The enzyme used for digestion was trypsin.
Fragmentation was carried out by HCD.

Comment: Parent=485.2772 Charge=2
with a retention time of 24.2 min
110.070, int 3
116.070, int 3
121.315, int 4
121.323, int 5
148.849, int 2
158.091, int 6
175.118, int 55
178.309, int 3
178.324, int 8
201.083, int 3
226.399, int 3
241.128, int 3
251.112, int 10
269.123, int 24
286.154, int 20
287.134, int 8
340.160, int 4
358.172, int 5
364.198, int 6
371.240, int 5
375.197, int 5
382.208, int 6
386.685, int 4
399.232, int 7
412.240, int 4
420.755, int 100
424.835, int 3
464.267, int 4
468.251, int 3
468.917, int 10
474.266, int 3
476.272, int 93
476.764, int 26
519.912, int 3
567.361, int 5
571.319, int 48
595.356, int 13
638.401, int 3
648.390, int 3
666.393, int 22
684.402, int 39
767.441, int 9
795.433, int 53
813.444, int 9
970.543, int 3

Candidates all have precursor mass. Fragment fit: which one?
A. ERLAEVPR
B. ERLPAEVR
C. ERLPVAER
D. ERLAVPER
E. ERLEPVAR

ERLPVAER (C). Matched b and y ion counts: 8 for A, 8 for B, 10 for C, 8 for D and 7 for E.

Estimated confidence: 99%
Marked peaks: y1-NH3 = 158.091 | y1 = 175.118 | b2-NH3 = 269.123 | y2-NH3 = 287.134 | y3-NH3 = 358.172 | a3 = 371.240 | y3 = 375.197 | b3-NH3 = 382.208 | b3 = 399.232 | y7-NH3++ = 412.240 | y7++ = 420.755 | y4 = 474.266 | prec-H2O++ = 476.272 | prec-NH3++ = 476.764 | a5 = 567.361 | y5 = 571.319 | b5 = 595.356 | a6 = 638.401 | b6 = 666.393 | y6 = 684.402 | a7 = 767.441 | b7 = 795.433